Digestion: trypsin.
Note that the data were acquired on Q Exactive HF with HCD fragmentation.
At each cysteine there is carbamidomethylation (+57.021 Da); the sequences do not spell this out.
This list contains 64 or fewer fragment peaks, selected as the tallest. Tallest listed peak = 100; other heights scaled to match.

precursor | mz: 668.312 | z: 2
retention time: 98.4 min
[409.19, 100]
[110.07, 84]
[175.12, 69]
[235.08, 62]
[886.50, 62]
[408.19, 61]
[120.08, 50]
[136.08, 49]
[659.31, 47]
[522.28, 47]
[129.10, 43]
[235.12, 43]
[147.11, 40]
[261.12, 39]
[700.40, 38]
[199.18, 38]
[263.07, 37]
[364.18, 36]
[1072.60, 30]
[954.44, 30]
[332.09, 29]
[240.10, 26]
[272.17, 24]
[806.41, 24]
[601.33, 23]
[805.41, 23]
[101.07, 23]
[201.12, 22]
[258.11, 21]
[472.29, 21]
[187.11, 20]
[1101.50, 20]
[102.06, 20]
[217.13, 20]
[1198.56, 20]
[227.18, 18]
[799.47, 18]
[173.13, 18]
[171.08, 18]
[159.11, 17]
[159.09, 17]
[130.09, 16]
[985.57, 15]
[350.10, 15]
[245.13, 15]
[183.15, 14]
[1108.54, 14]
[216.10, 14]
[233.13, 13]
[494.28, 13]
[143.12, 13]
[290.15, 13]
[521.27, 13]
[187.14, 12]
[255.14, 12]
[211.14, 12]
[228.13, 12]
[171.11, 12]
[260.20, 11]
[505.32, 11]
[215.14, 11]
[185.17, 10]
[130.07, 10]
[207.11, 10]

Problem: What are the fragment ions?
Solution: 110.07 -> imm. H, 175.12 -> y1, 120.08 -> imm. F, 659.31 -> precursor-18^2+, 235.12 -> b2, 364.18 -> b3-18, 954.44 -> y8, 1101.50 -> y9, 102.06 -> imm. E, 1198.56 -> y10, 290.15 -> y2

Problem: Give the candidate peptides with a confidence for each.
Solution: HPFSMAVFEDR (firm, 99%)